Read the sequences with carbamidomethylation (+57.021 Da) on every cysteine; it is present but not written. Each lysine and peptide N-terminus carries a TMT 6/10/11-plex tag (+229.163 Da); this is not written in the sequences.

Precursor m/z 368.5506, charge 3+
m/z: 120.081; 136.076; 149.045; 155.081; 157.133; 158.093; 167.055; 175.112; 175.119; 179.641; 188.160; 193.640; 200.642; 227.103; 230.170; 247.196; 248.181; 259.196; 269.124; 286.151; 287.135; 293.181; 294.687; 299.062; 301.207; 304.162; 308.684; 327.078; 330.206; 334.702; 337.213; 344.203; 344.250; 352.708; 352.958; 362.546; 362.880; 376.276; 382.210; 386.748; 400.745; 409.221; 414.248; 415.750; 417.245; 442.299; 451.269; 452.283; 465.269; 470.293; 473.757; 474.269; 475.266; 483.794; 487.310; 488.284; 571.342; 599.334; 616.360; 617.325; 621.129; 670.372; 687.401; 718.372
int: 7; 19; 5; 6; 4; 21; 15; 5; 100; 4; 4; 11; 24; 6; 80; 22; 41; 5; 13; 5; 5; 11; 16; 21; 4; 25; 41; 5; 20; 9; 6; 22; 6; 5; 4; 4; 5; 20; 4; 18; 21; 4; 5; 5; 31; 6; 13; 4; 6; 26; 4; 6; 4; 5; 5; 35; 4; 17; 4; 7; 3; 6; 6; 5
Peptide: RTEALER (low, 50%); or RTEAIER (low, 50%)
Marked peaks (top candidate): y1 = 175.119; y2 = 304.162; y3 = 417.245; y4 = 488.284; y5 = 617.325; y6 = 718.372; b1++ = 193.640; b3 = 616.360; b3++ = 308.684; b4 = 687.401; b4++ = 344.203; b5++ = 400.745; b6++ = 465.269; y1-NH3 = 158.093; y2-H2O = 286.151; y2-NH3 = 287.135; b2-NH3 = 470.293; b3-NH3 = 599.334; b4-NH3 = 670.372; precursor-H2O+++ = 362.546; precursor-NH3+++ = 362.880; cleaved tag = 230.170

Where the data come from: Species: Homo sapiens. Experimental condition: material: lung tissue; clinical group: never-smoker lung adenocarcinoma without EGFR or ALK alteration; extract: tryptic peptides, high-pH reversed-phase fraction, global proteome; fraction: 17. Protein cleavage by trypsin. Which instrument and fragmentation? Q Exactive and HCD.